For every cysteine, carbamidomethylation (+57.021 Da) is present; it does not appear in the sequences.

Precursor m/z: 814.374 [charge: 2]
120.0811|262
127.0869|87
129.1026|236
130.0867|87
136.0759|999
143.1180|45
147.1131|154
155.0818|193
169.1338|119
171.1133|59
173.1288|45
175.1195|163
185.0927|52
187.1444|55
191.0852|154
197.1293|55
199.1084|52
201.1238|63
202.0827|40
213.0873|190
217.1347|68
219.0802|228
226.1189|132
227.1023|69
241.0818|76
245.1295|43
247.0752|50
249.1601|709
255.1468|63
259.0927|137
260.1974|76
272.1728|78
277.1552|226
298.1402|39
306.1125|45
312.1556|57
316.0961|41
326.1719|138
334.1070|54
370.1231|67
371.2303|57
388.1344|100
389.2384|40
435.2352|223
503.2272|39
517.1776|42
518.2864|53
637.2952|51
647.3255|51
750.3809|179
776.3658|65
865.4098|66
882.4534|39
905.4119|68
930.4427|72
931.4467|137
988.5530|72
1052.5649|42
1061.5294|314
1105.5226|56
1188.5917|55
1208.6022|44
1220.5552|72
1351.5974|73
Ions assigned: {"175.1195": "y(1)+ +R", "272.1728": "y(2)+ +P", "435.2352": "y(3)+ +Y", "637.2952": "y(5)+ +SD", "750.3809": "y(6)+ +L", "865.4098": "y(7)+ +D", "1061.5294": "y(9)+ +PV", "1208.6022": "y(10)+ +F", "219.0802": "b(2)+ +M(+15.99)A", "306.1125": "b(3)+ +S", "255.1468": "y(2)-NH3+", "155.0818": "b(2)-CH4SO+", "503.2272": "b(5)-CH4SO+", "191.0852": "a(2)+", "312.1556": "internal-PVD", "120.0811": "imm. F", "136.0759": "imm. Y"}
First choice: M(+15.99)ASNFPVDLSDYPR
Certainty: very high
Modifications: oxidation on M1 | Molecular formula: C71H106N18O24S | Theoretical neutral mass: 1626.7348 Da | Backbone bonds with an ion: 10 of 13 | Measured neutral mass: 1626.733 Da
Probable co-eluting peptide: YLMDSLEEEEEIK, 2+, precursor 814.37. Ions: y(1)+ 147.1131, y(2)+ 260.1974, b(2)+ 277.1552, y(3)+ 389.2384, y(4)+ 518.2864, y(5)+ 647.3255, y(6)+ 776.3658, y(7)+ 905.4119, y(9)+ 1105.5226, y(10)+ 1220.5552, y(11)+ 1351.5974

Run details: Proteolysis was carried out with trypsin. Instrument = Q Exactive; fragmentation = HCD.